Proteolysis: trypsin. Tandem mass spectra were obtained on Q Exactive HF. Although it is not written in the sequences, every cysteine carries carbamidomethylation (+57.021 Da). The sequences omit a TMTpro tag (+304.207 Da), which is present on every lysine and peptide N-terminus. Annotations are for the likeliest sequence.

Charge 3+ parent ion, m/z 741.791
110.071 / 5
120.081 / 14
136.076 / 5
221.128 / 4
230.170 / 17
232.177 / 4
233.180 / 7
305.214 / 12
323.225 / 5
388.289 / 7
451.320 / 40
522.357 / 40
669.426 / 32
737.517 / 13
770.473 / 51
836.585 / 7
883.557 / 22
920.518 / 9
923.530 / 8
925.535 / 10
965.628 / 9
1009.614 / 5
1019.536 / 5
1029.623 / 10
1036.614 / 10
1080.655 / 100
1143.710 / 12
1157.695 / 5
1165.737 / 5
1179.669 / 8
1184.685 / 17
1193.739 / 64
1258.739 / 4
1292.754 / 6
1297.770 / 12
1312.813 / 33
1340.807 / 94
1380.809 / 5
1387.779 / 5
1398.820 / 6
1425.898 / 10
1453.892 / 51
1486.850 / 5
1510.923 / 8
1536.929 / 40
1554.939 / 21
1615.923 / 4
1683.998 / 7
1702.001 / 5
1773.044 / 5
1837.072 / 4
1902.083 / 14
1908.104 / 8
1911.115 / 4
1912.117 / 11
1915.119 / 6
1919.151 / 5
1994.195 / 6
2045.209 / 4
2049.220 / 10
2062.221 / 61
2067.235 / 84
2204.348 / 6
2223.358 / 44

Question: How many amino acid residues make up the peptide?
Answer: It contains 11 residues.

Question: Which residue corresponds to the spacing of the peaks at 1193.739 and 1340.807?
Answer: They sit 147.068 apart, and that matches phenylalanine (F) (residue mass 147.068).

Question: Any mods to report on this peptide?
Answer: None.

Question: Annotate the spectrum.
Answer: imm(F) (120.081); whole tag (305.214); y1 (451.320); y2 (522.357); y3 (669.426); b1 (737.517); y4 (770.473); b2 (836.585); y5 (883.557); b3 (965.628); b4 (1080.655); y7 (1143.710); a5 (1165.737); b5 (1193.739); y8 (1258.739); a6 (1312.813); b6 (1340.807); y9 (1387.779); a7 (1425.898); b7 (1453.892); y10 (1486.850); b8-H2O (1536.929); b8 (1554.939); b9-H2O (1683.998); b9 (1702.001); b10 (1773.044); p (2223.358)

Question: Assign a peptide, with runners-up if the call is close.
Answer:
* KVEDLFLTFAK: 0.99